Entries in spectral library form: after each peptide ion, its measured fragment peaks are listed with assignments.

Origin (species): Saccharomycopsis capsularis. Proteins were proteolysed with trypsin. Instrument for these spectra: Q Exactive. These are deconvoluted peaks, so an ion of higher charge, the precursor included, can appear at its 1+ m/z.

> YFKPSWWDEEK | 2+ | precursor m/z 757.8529
[110.071, 2]
[120.081, 20] = immonium F
[123.117, 2]
[129.102, 100] = y1-18
[130.086, 5] = y1-17
[136.075, 34] = immonium Y
[145.061, 2]
[147.112, 8] = y1
[149.071, 3]
[159.091, 11] = immonium W
[166.159, 2]
[169.133, 5]
[185.090, 2]
[195.087, 2]
[196.072, 2]
[197.128, 6]
[201.123, 2]
[207.112, 4]
[214.082, 5]
[216.123, 3]
[220.118, 3]
[234.144, 6]
[235.108, 2]
[239.113, 7]
[258.144, 5] = y2-18
[260.148, 68]
[263.103, 3]
[276.174, 7]
[279.097, 3]
[283.143, 29] = a2
[286.163, 2]
[296.197, 3]
[298.200, 12]
[311.140, 4] = b2
[329.146, 2]
[338.182, 3]
[349.172, 2]
[350.133, 6]
[353.159, 3] = PSW-18 internal
[371.170, 3] = PSW internal
[387.188, 4] = y3-18
[405.197, 2] = y3
[410.238, 2]
[426.162, 2]
[463.213, 9]
[520.221, 5] = y4
[525.265, 5]
[529.255, 2]
[543.326, 2]
[562.281, 8]
[672.277, 4] = PSWWD internal
[706.303, 5] = y5
[740.391, 2]
[741.378, 2]
[852.386, 2]
[857.466, 5]
[892.376, 4] = y6
[979.407, 3] = y7
[1020.544, 2]
[1058.445, 2] = y8-18
[1076.461, 46] = y8
[1098.525, 2]
[1204.548, 2]
[1204.561, 12] = y9
Estimated probability: 0.99

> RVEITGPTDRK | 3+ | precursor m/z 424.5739
[102.055, 3] = immonium E
[103.054, 3]
[110.071, 3]
[112.087, 3] = immonium R-17
[116.071, 5]
[120.081, 100] = b2-17^2+
[127.087, 3] = GP-28 internal
[129.102, 19] = y1-18
[130.086, 8] = y1-17
[136.076, 6]
[143.118, 11]
[147.113, 8] = y1
[153.089, 4]
[155.081, 3] = GP internal
[159.076, 3] = TG internal
[171.112, 3] = PT-28 internal
[175.119, 7]
[185.164, 6]
[199.108, 3] = PT internal
[201.123, 2]
[213.160, 3]
[215.138, 2] = IT internal
[225.109, 2]
[226.118, 2]
[236.100, 2]
[239.089, 5]
[244.627, 2]
[249.124, 4]
[249.159, 2]
[250.124, 2]
[256.176, 4] = b2
[264.094, 5]
[267.149, 90]
[277.120, 2]
[277.153, 13]
[292.089, 13]
[295.143, 16]
[303.212, 7] = y2
[337.185, 4] = y6^2+
[357.223, 4] = a3
[360.706, 2]
[385.218, 39] = b3
[391.194, 3]
[409.231, 2]
[414.210, 3]
[418.241, 3] = y3
[435.235, 3]
[470.305, 7] = a4
[488.247, 5]
[498.303, 15] = b4
[519.285, 11] = y4
[545.265, 4]
[581.340, 10] = b5-18
[598.333, 2] = y5-18
[599.345, 2] = b5
[616.339, 18] = y5
[623.344, 3]
[628.367, 2]
[637.339, 6]
[656.368, 5] = b6
[673.361, 13] = y6
[677.347, 6]
[720.398, 10]
[774.404, 2] = y7
Estimated probability: 0.99

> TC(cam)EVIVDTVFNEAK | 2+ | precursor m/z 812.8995
[101.071, 11]
[102.055, 18] = immonium E
[110.071, 9]
[119.081, 60]
[120.081, 33] = immonium F
[129.102, 27] = y1-18
[130.086, 8] = y1-17
[136.075, 35]
[147.076, 11]
[147.112, 15] = y1
[155.081, 10]
[159.092, 8]
[169.097, 12]
[171.077, 30]
[173.129, 9]
[175.119, 12]
[183.113, 11]
[183.149, 10]
[185.166, 8]
[187.107, 12]
[197.129, 11]
[199.071, 14]
[201.124, 24] = y2-17
[203.103, 9]
[207.112, 10]
[213.086, 21]
[215.138, 11]
[218.149, 11] = y2
[226.118, 19]
[227.048, 25]
[227.102, 12]
[229.118, 14]
[229.154, 22]
[230.113, 12]
[231.097, 15]
[234.091, 12] = a2
[244.129, 8]
[262.086, 76] = b2
[290.079, 21]
[298.138, 16] = VDT-18 internal
[300.119, 50]
[312.155, 25]
[316.150, 14] = VDT internal
[326.171, 13]
[347.192, 7] = y3
[357.212, 10]
[389.148, 7] = C(cam)EV internal
[391.126, 100] = b3
[397.246, 10]
[425.238, 19]
[444.211, 10] = y4-17
[461.234, 13] = y4
[462.199, 12] = a4
[490.195, 39] = b4
[496.311, 8]
[608.302, 28] = y5
[808.409, 15] = y7
[900.463, 16]
[923.449, 23] = y8
[924.429, 14]
[1022.500, 32] = y9
[1103.595, 20]
[1135.586, 15] = y10
[1136.607, 21]
Estimated probability: 0.99

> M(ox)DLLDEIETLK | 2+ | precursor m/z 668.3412
[102.055, 6] = immonium E
[110.072, 10]
[120.081, 42]
[129.102, 20] = y1-18
[130.086, 10] = y1-17
[136.076, 7]
[143.118, 7]
[146.045, 6]
[147.112, 22] = y1
[153.066, 4]
[167.055, 12]
[171.113, 10]
[185.164, 11]
[187.144, 6]
[191.067, 8]
[199.071, 17] = b2-64
[199.181, 4]
[201.124, 7]
[203.081, 14]
[207.113, 4]
[213.087, 5]
[213.159, 7]
[215.103, 5]
[215.139, 5]
[217.064, 11]
[225.042, 9]
[229.118, 6]
[229.154, 7]
[235.075, 5] = a2
[239.095, 13]
[240.133, 17]
[243.098, 4]
[243.134, 4]
[245.058, 4] = b2-18
[245.078, 4]
[258.144, 12]
[260.196, 10] = y2
[263.069, 60] = b2
[263.138, 100]
[284.127, 9]
[284.161, 8]
[285.008, 7]
[294.145, 5]
[299.061, 9]
[312.154, 20] = b3-64
[341.018, 5]
[352.186, 4]
[355.068, 16]
[358.162, 10] = LDE internal
[359.026, 58]
[359.207, 7]
[361.243, 14] = y3
[376.152, 50] = b3
[429.087, 5]
[454.153, 4]
[472.275, 4] = y4-18
[490.287, 10] = y4
[603.374, 7] = y5
[683.321, 4]
[732.407, 7] = y6
[847.436, 34] = y7
[960.516, 32] = y8
[1073.594, 7] = y9
[1198.613, 5]
Estimated probability: 0.99

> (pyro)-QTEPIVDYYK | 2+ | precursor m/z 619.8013
[102.055, 46] = immonium E
[110.071, 6]
[115.087, 3]
[116.070, 4]
[120.081, 38]
[124.112, 5]
[129.102, 22] = y1-18
[130.050, 6]
[130.086, 14] = y1-17
[131.081, 9]
[133.065, 6]
[136.075, 44] = immonium Y
[140.070, 13]
[147.112, 27] = y1
[159.076, 6]
[165.048, 72]
[167.081, 6]
[169.097, 3]
[175.119, 5]
[181.096, 6]
[183.149, 100]
[185.092, 12] = a2
[185.165, 4]
[187.144, 3]
[195.076, 13] = b2-18
[197.128, 5]
[209.091, 3]
[211.143, 26]
[213.086, 10] = b2
[215.139, 4]
[219.149, 8]
[227.102, 17]
[230.113, 5]
[251.103, 7]
[263.102, 3]
[279.095, 8]
[292.167, 3] = y2-18
[294.180, 3]
[299.138, 7]
[303.160, 4]
[310.175, 33] = y2
[313.160, 3]
[324.119, 5] = b3-18
[328.186, 3] = IVD internal
[342.129, 3] = b3
[349.150, 3]
[378.167, 9] = VDY internal
[421.170, 8] = b4-18
[425.237, 15] = PIVD internal
[439.181, 11] = b4
[452.930, 5]
[454.928, 92]
[473.238, 30] = y3
[524.269, 10]
[545.337, 4]
[588.261, 39] = y4
[632.366, 6]
[687.332, 59] = y5
[703.403, 6]
[800.412, 25] = y6
[804.414, 7]
[818.427, 6]
[897.467, 58] = y7
[933.448, 10]
Estimated probability: 0.99

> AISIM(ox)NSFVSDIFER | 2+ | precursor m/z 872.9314
[102.955, 24]
[117.651, 24]
[120.080, 49] = immonium F
[157.133, 95] = a2
[173.127, 84]
[175.118, 41] = y1
[185.128, 67] = b2
[237.048, 25]
[254.149, 55] = b3-18
[262.084, 63] = M(ox)N internal
[272.159, 32] = b3
[293.192, 27]
[348.156, 28] = SIM(ox) internal
[414.343, 26]
[564.308, 79] = y4
[639.224, 42]
[766.362, 100] = y6
[825.366, 36]
[865.432, 34] = y7
[1012.502, 42] = y8
Estimated probability: 0.99